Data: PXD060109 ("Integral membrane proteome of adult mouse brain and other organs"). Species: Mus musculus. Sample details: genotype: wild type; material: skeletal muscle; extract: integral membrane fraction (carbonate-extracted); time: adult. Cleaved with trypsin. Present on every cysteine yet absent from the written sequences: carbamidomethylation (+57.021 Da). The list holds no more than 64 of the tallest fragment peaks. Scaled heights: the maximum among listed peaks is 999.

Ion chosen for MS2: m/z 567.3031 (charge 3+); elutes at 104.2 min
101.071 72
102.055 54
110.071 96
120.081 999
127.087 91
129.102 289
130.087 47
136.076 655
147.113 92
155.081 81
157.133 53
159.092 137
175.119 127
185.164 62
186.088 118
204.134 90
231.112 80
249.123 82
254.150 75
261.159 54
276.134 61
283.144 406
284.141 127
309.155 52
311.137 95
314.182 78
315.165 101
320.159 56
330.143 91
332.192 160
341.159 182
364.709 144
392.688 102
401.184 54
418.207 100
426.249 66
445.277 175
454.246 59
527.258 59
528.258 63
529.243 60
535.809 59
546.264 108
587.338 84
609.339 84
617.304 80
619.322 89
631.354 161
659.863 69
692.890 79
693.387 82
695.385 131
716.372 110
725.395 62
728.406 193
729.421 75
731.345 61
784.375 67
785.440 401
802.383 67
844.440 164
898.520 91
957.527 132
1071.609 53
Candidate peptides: {"QFAAQANAIGPWIQGK": "secure, 99%"}
Mods: none
Monoisotopic mass: 1698.8842 Da
Matched intensity: 53%
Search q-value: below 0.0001
Protein: Alpha-actinin-3 (Actn3, O88990)
Location: 647-662
Protein's organism: Mus musculus
Order not fixed by the main ion series: Q1-F2, I9-G10
Annotated peaks: 101.071: a1, 120.081: Imm-F, 127.087: int(GP-CO), 129.102: y1-H2O, 130.087: y1-NH3, 147.113: y1, 155.081: int(GP), 159.092: Imm-W, 186.088: int(AN), 204.134: y2, 276.134: b2, 284.141: int(PW), 314.182: y3-H2O, 315.165: y3-NH3, 330.143: b3-NH3, 332.192: y3, 341.159: int(GPW), 364.709: y6++, 401.184: b4-NH3, 418.207: b4, 445.277: y4, 454.246: int(IGPW), 528.258: b5-H2O, 529.243: b5-NH3, 546.264: b5, 617.304: b6, 631.354: y5, 728.406: y6, 731.345: b7, 784.375: b8-H2O, 802.383: b8, 898.520: y8